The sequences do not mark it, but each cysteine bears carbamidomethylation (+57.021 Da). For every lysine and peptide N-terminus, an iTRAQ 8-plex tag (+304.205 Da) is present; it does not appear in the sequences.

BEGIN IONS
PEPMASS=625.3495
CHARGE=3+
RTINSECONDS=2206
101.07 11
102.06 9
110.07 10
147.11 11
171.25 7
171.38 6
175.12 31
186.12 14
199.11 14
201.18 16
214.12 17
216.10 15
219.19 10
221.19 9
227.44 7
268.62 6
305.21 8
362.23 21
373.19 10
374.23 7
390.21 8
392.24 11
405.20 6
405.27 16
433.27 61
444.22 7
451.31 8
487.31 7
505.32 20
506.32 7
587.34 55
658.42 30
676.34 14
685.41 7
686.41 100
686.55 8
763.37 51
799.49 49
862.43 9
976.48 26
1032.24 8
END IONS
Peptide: GAPGVIVNVSSQASQR (99%)
Elemental formula: C72[13C]7H136N25[15N]O26
Calculated mass: 1873.0324 Da
Precursor error: -3.1 ppm
Explained intensity: 74%
Precursor neutral mass: 1873.027 Da
Identified fragments: b5 at 686.41, b2 at 433.27, b4 at 587.34, y7 at 763.37, b6 at 799.49, y1 at 175.12, a5 at 658.42, y9 at 976.48, b1 at 362.23, VN internal at 214.12, a2 at 405.27, SQ internal at 216.10, VN-CO internal at 186.12, y6 at 676.34, Q immonium at 101.07, y3-NH3 at 373.19, y8 at 862.43, intact tag at 305.21, y3 at 390.21, y4-NH3 at 444.22

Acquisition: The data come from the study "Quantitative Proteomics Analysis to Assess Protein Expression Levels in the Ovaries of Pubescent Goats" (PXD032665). The origin of the sample is Capra hircus. Conditions of this sample: strain: Anhui white goat; material: ovary; itraq mix: prepubertal and pubertal ovaries. Enzyme used for proteolysis: trypsin. Instrument = Q Exactive HF.